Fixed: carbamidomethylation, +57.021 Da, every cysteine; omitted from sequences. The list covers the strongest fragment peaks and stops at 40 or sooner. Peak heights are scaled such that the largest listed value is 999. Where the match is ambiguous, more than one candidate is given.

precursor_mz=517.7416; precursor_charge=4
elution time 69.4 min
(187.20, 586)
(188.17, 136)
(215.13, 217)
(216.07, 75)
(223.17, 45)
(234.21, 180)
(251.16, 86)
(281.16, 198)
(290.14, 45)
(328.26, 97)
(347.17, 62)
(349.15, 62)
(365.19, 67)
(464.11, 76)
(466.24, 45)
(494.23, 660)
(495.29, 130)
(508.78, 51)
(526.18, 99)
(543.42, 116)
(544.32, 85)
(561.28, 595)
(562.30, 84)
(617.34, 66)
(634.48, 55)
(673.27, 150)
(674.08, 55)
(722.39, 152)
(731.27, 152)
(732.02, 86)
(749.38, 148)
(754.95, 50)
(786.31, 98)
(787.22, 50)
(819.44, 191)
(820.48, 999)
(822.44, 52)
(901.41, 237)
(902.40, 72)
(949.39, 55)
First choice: HLNEIDLFHCIDPN[+0.9840]DSK
Match probability: 98%
Modifications: deamidation on N14
Formula: C89H134N24O31S
Error: +0.3 ppm
Explained intensity: 41%
Backbone bonds with an ion: 11 of 16
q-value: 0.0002
Protein match: Prostaglandin E synthase 3 (Ptges3, Q9R0Q7)
Position in protein: 49-65
Protein's organism: Mus musculus
Residues the ladder does not order: H1-L2, F8-H9, C10-D12, S16-K17
Assigned peaks: 223.17 a2, 234.21 y2, 251.16 b2, 281.16 y5 2+, 347.17 b3-H2O, 349.15 y3, 365.19 b3, 464.11 y4, 494.23 b4, 495.29 b4 isotope, 561.28 y5, 562.30 y5 isotope, 617.34 y10 2+, 722.39 b6, 731.27 y12 2+, 949.39 y8

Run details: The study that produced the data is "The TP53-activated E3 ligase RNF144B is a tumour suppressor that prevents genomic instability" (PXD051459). This one is from Mus musculus. Digestion: trypsin. The mass spectrometer used was Orbitrap Eclipse, with HCD as the fragmentation method. Fragments were measured at unit resolution, so match them within 0.5 m/z.